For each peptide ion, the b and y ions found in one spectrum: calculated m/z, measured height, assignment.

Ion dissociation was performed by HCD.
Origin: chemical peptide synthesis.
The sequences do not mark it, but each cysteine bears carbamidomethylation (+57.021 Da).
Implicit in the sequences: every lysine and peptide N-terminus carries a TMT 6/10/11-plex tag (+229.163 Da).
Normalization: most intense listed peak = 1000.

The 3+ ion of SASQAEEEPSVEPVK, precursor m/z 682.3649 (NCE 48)
286.702 : 50 (y3²⁺)
317.202 : 290 (b1)
376.276 : 1000 (y1)
388.239 : 330 (b2)
475.271 : 450 (b3)
475.344 : 330 (y2)
557.321 : 40 (y8²⁺)
572.397 : 930 (y3)
603.330 : 840 (b4)
674.367 : 550 (b5)
701.440 : 90 (y4)
800.508 : 40 (y5)
803.410 : 450 (b6)
932.452 : 200 (b7)
1061.495 : 80 (b8)

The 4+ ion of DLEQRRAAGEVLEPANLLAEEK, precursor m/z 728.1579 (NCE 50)
343.200 : 20 (b6³⁺)
345.197 : 710 (b1)
376.276 : 1000 (y1)
436.245 : 50 (b5²⁺)
452.579 : 460 (b10³⁺)
458.281 : 200 (b2)
485.602 : 90 (b11³⁺)
505.318 : 540 (y2)
514.296 : 90 (b6²⁺)
523.297 : 90 (b12³⁺)
566.311 : 130 (b13³⁺)
585.333 : 40 (b8²⁺)
587.324 : 390 (b3)
598.662 : 100 (b14³⁺)
613.844 : 130 (b9²⁺)
634.361 : 410 (y3)
678.365 : 770 (b10²⁺)
705.398 : 670 (y4)
715.382 : 110 (b4)
727.899 : 180 (b11²⁺)
728.416 : 100 (y11²⁺)
732.416 : 40 (y18³⁺)
784.441 : 70 (b12²⁺)
818.482 : 120 (y5)
848.963 : 140 (b13²⁺)
871.484 : 40 (b5)
897.489 : 40 (b14²⁺)
990.029 : 40 (b16²⁺)

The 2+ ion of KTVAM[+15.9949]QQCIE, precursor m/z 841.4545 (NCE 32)
148.060 : 20 (y1)
261.145 : 80 (y2)
421.175 : 110 (y3)
503.312 : 80 (b5²⁺)
549.234 : 30 (y4)
567.341 : 170 (b6²⁺)
587.428 : 110 (b1)
631.371 : 550 (b7²⁺)
677.292 : 30 (y5)
688.476 : 40 (b2)
711.386 : 1000 (b8²⁺)
767.928 : 430 (b9²⁺)
858.581 : 130 (b4)
1005.617 : 60 (b5)
1133.675 : 50 (b6)
1261.734 : 50 (b7)

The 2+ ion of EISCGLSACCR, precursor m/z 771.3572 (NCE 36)
175.119 : 440 (y1)
359.213 : 1000 (b1)
472.297 : 400 (b2)
495.180 : 80 (y3)
559.329 : 330 (b3)
566.217 : 220 (y4)
653.249 : 130 (y5)
719.360 : 100 (b4)
776.381 : 510 (b5)
823.355 : 290 (y7)
889.465 : 420 (b6)
976.497 : 380 (b7)
983.386 : 260 (y8)
1047.534 : 230 (b8)
1070.418 : 690 (y9)
1183.502 : 700 (y10)
1367.595 : 260 (b10)

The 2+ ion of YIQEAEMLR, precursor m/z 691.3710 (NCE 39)
175.119 : 1000 (y1)
288.203 : 100 (y2)
393.234 : 690 (b1)
419.243 : 430 (y3)
506.318 : 350 (b2)
548.286 : 50 (y4)
619.323 : 380 (y5)
634.376 : 300 (b3)
748.366 : 110 (y6)
763.419 : 420 (b4)
834.456 : 270 (b5)
876.424 : 210 (y7)
963.498 : 590 (b6)
989.508 : 280 (y8)
1094.539 : 180 (b7)
1207.623 : 100 (b8)

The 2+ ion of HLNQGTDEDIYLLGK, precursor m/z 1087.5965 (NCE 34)
367.229 : 930 (b1)
376.276 : 460 (y1)
433.297 : 1000 (y2)
480.313 : 620 (b2)
546.381 : 620 (y3)
594.356 : 430 (b3)
620.294 : 490 (b9²⁺)
659.465 : 430 (y4)
676.836 : 180 (b10²⁺)
722.415 : 360 (b4)
758.367 : 70 (b11²⁺)
779.436 : 130 (b5)
822.529 : 440 (y5)
880.484 : 70 (b6)
935.613 : 480 (y6)
995.511 : 450 (b7)
1050.640 : 140 (y7)
1124.553 : 80 (b8)
1179.682 : 310 (y8)
1239.580 : 610 (b9)
1294.709 : 120 (y9)
1352.664 : 200 (b10)
1395.757 : 80 (y10)
1452.778 : 260 (y11)
1515.728 : 140 (b11)
1628.812 : 190 (b12)
1694.880 : 110 (y13)
1741.896 : 130 (b13)
1807.964 : 90 (y14)

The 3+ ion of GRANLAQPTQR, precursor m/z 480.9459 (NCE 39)
175.119 : 810 (y1)
222.150 : 80 (b2²⁺)
251.143 : 100 (y4²⁺)
303.178 : 60 (y2)
314.690 : 150 (b4²⁺)
371.232 : 120 (b5²⁺)
404.225 : 80 (y3)
406.751 : 360 (b6²⁺)
470.780 : 1000 (b7²⁺)
501.278 : 770 (y4)
519.306 : 40 (b8²⁺)
569.830 : 200 (b9²⁺)
629.337 : 220 (y5)
633.859 : 140 (b10²⁺)
700.374 : 270 (y6)
812.494 : 70 (b6)
927.501 : 40 (y8)
940.553 : 80 (b7)
998.538 : 30 (y9)

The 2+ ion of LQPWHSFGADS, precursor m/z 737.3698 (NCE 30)
221.077 : 80 (y2)
343.254 : 140 (b1)
349.135 : 60 (y4)
446.256 : 480 (b5²⁺)
471.313 : 460 (b2)
489.772 : 800 (b6²⁺)
496.204 : 120 (y5)
563.306 : 200 (b7²⁺)
568.366 : 50 (b3)
583.236 : 130 (y6)
591.817 : 810 (b8²⁺)
627.335 : 530 (b9²⁺)
684.849 : 1000 (b10²⁺)
720.295 : 170 (y7)
754.445 : 530 (b4)
891.504 : 480 (b5)
978.536 : 160 (b6)
1003.427 : 90 (y9)

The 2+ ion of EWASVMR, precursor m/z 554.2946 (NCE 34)
175.119 : 1000 (y1)
306.159 : 60 (y2)
359.213 : 380 (b1)
405.228 : 30 (y3)
492.260 : 60 (y4)
563.297 : 120 (y5)
616.329 : 160 (b3)
703.361 : 380 (b4)
749.376 : 240 (y6)
802.430 : 330 (b5)
933.470 : 130 (b6)

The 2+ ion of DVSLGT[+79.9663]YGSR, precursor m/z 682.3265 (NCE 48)
175.119 : 540 (y1)
262.151 : 60 (y2)
319.172 : 90 (y3)
345.197 : 1000 (b1)
444.266 : 350 (b2)
482.236 : 130 (y4)
531.298 : 630 (b3)
644.382 : 180 (b4)
701.403 : 150 (b5)

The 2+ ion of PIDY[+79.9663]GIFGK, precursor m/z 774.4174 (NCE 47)
327.223 : 140 (b1)
376.276 : 470 (y1)
433.297 : 540 (y2)
440.307 : 330 (b2)
555.334 : 1000 (b3)
580.366 : 520 (y3)
693.450 : 70 (y4)
750.471 : 110 (y5)
798.364 : 160 (b4)
855.385 : 200 (b5)
968.469 : 50 (b6)
993.501 : 70 (y6)

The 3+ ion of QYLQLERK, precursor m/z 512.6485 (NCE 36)
266.692 : 380 (y2²⁺)
331.213 : 20 (y3²⁺)
358.229 : 580 (b1)
376.276 : 580 (y1)
387.755 : 60 (y4²⁺)
451.785 : 80 (y5²⁺)
508.327 : 100 (y6²⁺)
521.292 : 1000 (b2)
532.377 : 60 (y2)
580.835 : 120 (b7²⁺)
634.376 : 700 (b3)
762.435 : 580 (b4)
774.503 : 40 (y4)
875.519 : 140 (b5)
902.562 : 40 (y5)
1004.561 : 220 (b6)
1015.646 : 40 (y6)
1178.709 : 100 (y7)

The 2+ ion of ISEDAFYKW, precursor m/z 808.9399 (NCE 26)
205.097 : 50 (y1)
343.254 : 270 (b1)
430.286 : 50 (b2)
559.329 : 110 (b3)
562.355 : 140 (y2)
674.356 : 560 (b4)
706.895 : 1000 (b8²⁺)
725.418 : 180 (y3)
745.393 : 110 (b5)
872.487 : 120 (y4)
892.461 : 170 (b6)
943.524 : 580 (y5)
1055.525 : 150 (b7)
1058.551 : 130 (y6)
1187.593 : 70 (y7)
1274.625 : 420 (y8)